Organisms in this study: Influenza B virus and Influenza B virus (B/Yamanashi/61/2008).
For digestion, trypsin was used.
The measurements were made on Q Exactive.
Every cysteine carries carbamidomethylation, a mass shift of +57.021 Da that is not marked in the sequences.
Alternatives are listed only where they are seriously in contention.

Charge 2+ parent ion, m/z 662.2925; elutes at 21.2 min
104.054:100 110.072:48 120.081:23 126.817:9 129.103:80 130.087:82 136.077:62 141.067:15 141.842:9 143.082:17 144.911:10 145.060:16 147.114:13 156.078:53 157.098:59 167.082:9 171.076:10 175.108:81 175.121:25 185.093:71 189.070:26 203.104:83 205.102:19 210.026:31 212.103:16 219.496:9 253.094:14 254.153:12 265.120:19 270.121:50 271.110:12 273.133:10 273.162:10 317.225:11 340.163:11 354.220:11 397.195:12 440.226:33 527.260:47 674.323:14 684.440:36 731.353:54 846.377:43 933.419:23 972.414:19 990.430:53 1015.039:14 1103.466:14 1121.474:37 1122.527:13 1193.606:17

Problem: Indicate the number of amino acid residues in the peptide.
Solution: 13 residues in total.

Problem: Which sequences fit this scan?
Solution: TTMGSDGFSGLNH, probability 99%

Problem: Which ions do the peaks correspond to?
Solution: 104.054 = imm M; 110.072 = imm H; 120.081 = imm F; 145.060 = int GS; 156.078 = y1; 175.108 = a2; 185.093 = b2-H2O; 189.070 = int MG; 203.104 = b2; 253.094 = y2-NH3; 270.121 = y2; 440.226 = y4; 527.260 = y5; 674.323 = y6; 731.353 = y7; 846.377 = y8; 933.419 = y9; 972.414 = y10-H2O; 990.430 = y10; 1103.466 = y11-H2O; 1121.474 = y11

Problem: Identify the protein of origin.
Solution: Nucleoprotein (NP, A0A6G9JWQ2, Influenza B), residues 184 to 196.

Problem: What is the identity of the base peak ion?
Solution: The peak at m/z 104.054 comes from imm M, that is, the immonium ion of methionine.

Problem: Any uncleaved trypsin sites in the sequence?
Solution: Zero missed sites.

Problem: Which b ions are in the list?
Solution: b2.